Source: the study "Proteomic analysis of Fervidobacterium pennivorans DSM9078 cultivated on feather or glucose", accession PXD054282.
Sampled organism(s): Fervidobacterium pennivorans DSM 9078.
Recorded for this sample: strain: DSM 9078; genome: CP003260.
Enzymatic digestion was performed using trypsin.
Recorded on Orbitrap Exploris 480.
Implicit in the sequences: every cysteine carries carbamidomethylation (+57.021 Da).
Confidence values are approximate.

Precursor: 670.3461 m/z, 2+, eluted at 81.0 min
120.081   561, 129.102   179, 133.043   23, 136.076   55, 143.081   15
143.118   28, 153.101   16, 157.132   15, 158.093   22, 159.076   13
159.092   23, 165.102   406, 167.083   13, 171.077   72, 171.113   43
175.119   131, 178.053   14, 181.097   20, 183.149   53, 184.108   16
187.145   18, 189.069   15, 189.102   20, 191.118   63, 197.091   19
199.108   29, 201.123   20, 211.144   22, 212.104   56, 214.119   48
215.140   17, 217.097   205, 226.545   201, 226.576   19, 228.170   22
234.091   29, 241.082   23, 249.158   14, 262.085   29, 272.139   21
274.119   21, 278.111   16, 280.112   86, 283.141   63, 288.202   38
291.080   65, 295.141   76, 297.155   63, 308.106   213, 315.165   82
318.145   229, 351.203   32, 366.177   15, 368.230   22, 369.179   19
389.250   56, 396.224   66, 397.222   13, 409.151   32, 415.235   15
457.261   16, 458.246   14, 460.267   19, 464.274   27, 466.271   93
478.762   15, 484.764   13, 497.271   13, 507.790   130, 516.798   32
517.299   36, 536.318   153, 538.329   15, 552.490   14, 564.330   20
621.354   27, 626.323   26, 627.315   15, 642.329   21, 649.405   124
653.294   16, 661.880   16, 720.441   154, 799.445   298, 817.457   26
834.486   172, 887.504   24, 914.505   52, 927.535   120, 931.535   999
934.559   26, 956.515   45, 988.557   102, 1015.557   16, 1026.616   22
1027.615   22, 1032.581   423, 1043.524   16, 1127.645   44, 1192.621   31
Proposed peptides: {"FCTPNALFTLR": "firm"}
Molecular formula: C61H94N16O16S; Calculated mass: 1338.6754 Da; Backbone bonds with an ion: 10 of 10; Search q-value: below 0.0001; From protein: Iron-only hydrogenase maturation protein HydG (Ferpe_0289, H9UA87); Protein's organism: Fervidobacterium pennivorans
Peak annotations: imm(F) 120.081, imm(C(cam)) 133.043, y1-NH3 158.093, int TP-CO 171.113, y1 175.119, int TP-H2O 181.097, int PN-CO 184.108, int TL-CO 187.145, int TP 199.108, int PN 212.104, int TL 215.140, int CT-CO 234.091, int CT 262.085, a2 280.112, int PNA 283.141, y2 288.202, b2 308.106, y3 389.250, int PNAL 396.224, b3 409.151, y8-H2O(2+) 457.261, y8(2+) 466.271, y9-H2O(2+) 507.790, y9(2+) 516.798, y9(2+) 13C 517.299, y4 536.318, y5 649.405, y6 720.441, y7-NH3 817.457, y7 834.486, y8-NH3 914.505, y8 931.535, y9-NH3 1015.557, y9 1032.581, y10 1192.621